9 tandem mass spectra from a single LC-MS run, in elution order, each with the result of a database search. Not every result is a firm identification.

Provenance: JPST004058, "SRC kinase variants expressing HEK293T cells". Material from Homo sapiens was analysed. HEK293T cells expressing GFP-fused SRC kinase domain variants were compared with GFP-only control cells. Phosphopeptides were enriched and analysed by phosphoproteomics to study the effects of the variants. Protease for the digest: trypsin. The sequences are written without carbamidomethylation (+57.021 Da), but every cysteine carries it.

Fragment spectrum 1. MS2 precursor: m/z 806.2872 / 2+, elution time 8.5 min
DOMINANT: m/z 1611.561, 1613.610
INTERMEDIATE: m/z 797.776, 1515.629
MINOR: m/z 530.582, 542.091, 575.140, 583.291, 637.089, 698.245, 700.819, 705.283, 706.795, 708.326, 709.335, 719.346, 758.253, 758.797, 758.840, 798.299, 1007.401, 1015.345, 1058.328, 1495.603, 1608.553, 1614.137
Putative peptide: TDY(+79.97)DTREY(+79.97)SSSK
Probability: 0.10
Next best: TDY(+79.97)DTREYS(+79.97)SSK (prob. 0.10); TDY(+79.97)DTREYSS(+79.97)SK (prob. 0.05); TDY(+79.97)DTREYSSS(+79.97)K (prob. 0.05)
Too few site-determining ions to place the modification firmly.
Peak labels, assuming the first: 1611.561 prec, 797.776 prec-NH3++, 575.140 b4, 698.245 y10++

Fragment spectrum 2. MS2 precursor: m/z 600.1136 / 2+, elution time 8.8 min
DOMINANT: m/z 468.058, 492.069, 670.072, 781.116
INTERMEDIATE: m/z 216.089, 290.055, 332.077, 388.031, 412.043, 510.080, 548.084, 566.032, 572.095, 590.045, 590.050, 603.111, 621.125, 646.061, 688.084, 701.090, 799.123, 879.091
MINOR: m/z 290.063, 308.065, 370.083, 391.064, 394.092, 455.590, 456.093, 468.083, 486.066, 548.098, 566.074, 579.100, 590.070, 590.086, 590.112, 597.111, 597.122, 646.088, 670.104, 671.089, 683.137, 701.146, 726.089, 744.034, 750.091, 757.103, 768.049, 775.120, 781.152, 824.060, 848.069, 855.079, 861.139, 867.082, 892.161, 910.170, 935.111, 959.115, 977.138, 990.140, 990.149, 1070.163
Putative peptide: unknown

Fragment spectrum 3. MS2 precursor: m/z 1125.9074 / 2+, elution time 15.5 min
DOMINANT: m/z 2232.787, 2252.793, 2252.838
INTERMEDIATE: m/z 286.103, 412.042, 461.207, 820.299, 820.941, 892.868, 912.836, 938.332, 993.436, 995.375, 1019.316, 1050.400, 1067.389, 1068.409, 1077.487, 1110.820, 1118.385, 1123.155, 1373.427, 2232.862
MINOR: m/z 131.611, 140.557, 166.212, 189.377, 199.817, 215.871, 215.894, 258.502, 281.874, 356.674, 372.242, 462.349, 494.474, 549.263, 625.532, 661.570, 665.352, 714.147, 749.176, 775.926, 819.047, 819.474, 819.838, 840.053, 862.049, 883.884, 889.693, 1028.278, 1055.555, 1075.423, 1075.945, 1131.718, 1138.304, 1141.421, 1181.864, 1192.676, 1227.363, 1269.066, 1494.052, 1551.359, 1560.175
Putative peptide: not identified

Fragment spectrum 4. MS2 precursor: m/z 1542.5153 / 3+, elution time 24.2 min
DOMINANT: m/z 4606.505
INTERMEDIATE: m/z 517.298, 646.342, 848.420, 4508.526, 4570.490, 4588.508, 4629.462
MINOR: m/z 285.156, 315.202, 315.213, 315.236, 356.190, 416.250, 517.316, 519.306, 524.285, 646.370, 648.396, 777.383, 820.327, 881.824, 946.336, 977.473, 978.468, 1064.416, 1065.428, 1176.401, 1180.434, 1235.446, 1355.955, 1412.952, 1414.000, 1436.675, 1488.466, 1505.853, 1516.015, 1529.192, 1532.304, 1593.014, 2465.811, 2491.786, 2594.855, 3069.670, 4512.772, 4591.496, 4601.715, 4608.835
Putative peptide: no confident match

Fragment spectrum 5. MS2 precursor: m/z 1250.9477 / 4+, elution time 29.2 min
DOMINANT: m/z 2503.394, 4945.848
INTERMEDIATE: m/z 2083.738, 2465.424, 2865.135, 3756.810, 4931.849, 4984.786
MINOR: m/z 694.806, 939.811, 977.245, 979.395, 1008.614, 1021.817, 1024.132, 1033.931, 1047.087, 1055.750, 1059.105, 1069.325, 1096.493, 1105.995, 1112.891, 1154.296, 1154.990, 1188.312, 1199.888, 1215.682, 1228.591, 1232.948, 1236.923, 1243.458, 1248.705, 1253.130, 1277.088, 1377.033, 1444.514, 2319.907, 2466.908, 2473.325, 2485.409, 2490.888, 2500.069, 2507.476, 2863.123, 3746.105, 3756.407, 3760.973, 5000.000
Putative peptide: not identified

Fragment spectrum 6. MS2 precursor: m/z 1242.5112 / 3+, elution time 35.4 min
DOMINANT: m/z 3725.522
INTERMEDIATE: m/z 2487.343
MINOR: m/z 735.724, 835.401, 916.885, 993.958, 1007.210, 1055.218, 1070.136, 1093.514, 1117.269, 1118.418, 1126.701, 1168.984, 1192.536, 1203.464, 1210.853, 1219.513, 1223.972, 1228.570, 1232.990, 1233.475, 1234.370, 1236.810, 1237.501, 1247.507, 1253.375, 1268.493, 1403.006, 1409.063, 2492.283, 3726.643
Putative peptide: unknown

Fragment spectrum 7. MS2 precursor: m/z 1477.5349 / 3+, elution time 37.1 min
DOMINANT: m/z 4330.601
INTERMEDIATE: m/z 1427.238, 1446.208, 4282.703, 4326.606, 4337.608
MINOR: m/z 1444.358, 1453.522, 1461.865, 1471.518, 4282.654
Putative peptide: unknown

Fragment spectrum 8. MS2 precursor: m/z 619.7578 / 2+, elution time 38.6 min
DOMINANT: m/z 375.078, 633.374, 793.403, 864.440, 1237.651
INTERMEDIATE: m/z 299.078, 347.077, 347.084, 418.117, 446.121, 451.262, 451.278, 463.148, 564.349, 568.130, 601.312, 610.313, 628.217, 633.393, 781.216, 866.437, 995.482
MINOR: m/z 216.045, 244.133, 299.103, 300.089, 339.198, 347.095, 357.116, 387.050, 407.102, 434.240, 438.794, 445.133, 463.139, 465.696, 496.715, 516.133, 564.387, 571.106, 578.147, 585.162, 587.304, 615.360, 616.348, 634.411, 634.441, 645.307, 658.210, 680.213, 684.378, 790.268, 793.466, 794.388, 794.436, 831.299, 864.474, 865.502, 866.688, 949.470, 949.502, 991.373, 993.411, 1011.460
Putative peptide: not identified

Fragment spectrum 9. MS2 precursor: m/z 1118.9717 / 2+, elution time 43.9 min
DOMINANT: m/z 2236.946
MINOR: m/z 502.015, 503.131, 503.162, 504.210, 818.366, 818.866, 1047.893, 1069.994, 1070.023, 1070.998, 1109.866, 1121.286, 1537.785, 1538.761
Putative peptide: no peptide assigned